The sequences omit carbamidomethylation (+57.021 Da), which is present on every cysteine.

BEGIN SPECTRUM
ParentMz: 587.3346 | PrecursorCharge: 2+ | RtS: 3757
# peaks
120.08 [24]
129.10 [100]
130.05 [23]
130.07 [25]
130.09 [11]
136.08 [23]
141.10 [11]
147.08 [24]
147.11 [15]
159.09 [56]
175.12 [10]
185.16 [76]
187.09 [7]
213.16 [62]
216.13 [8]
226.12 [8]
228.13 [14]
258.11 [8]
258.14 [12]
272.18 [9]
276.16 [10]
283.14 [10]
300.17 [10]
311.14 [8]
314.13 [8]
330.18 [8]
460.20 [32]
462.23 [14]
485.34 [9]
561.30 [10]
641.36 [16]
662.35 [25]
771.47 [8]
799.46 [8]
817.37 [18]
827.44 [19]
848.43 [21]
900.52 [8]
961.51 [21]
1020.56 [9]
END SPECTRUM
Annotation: 462.23 is y4; 561.30 is y5 +V; 662.35 is y6 +T; 848.43 is y7 +W; 961.51 is y8 +L; 213.16 is b2 +IV; 330.18 is y3-H2O; 185.16 is a2; 159.09 is Imm-W
What it could be: {"IVLWTVNSKN": 0.99}
Modified residues: none
Calculated monoisotopic mass: 1172.6554 Da
Mass error: -0.6 ppm
Matched intensity: 37%
Cleavages seen: 5 of 9
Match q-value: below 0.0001
Taxon: Fervidobacterium pennivorans
Cleavage: one end was not made by the enzyme
Order taken from the database: I1-V2, N7-N10

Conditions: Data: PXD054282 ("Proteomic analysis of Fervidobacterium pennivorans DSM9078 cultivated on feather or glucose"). The sample was prepared from Fervidobacterium pennivorans DSM 9078. Conditions of this sample: strain: DSM 9078; genome: CP003260. Cleaved with trypsin. Acquisition instrument: Orbitrap Exploris 480.